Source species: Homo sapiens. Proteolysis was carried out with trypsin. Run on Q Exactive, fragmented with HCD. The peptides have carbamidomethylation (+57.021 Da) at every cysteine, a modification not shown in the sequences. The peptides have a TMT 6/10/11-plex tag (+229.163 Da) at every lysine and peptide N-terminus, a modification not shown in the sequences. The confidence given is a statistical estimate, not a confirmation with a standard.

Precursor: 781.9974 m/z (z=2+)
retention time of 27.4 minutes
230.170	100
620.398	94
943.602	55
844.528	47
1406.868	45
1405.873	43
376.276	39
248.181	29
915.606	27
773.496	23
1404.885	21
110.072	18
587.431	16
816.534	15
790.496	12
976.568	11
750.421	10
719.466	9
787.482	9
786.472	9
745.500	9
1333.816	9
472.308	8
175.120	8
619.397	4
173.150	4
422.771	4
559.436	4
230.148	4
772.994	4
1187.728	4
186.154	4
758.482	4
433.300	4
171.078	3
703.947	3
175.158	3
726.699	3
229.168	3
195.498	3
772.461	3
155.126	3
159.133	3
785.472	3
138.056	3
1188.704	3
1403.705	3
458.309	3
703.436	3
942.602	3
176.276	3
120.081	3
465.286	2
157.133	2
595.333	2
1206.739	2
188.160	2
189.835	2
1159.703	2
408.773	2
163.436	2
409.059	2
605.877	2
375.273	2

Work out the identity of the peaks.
{"120.081": "immonium F", "230.170": "intact tag", "376.276": "y1+", "422.771": "b4++", "472.308": "b5++", "559.436": "a1+", "587.431": "b1+", "620.398": "y3+", "719.466": "y4+", "745.500": "a3+", "772.994": "p-H2O++", "773.496": "b3+", "790.496": "y5+", "816.534": "a4+", "844.528": "b4+", "915.606": "a5+", "943.602": "b5+", "976.568": "y7+", "1187.728": "b7+"}

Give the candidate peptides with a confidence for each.
KGEAVPFK
Certainty: probable, 95%
Other candidates: none

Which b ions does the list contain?
b1, b3, b4, b5 and b7.

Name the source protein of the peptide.
Plasma membrane calcium-transporting ATPase 4 (ATP2B4, P23634), residues 608 to 615.

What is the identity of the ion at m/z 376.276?
mz=376.276; ion=y1+; description=the last residue (K), charge 1+

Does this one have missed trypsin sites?
1, on the C-terminal side of K1.